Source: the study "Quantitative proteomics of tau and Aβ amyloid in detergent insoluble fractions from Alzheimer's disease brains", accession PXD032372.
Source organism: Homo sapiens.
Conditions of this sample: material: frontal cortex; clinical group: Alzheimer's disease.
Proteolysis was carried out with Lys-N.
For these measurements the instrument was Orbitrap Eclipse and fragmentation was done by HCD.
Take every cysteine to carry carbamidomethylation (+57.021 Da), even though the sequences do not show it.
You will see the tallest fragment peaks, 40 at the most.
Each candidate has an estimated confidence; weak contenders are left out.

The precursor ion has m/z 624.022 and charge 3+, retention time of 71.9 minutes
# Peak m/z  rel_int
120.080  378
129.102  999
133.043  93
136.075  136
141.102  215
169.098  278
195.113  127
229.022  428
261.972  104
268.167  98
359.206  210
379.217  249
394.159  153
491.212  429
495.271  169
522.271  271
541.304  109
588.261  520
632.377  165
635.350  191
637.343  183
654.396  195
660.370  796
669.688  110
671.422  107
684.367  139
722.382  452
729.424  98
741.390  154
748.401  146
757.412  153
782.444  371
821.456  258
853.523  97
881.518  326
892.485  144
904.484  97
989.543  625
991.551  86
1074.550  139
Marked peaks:
y3	359.21
y4	522.27
y5	635.35
y6	722.38
y7	821.46
y8	892.49
y9	989.54
y9++	495.27
b5	541.30
b6	654.40
b7	782.44
b8	881.52
a8	853.52
internal VPA	268.17
immonium Y	136.08
Leading candidate: KINQGLQVPAVSLYPSR (0.99)
Modifications: none; Chemical formula: C84H140N24O24; Monoisotopic mass: 1869.0472 Da; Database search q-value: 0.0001; Protein match: Rap guanine nucleotide exchange factor 2 (RAPGEF2, Q9Y4G8); Species: Homo sapiens; Precursor neutral mass: 1869.044 Da; Residues whose order the peaks leave open: K1-G5, P15-R17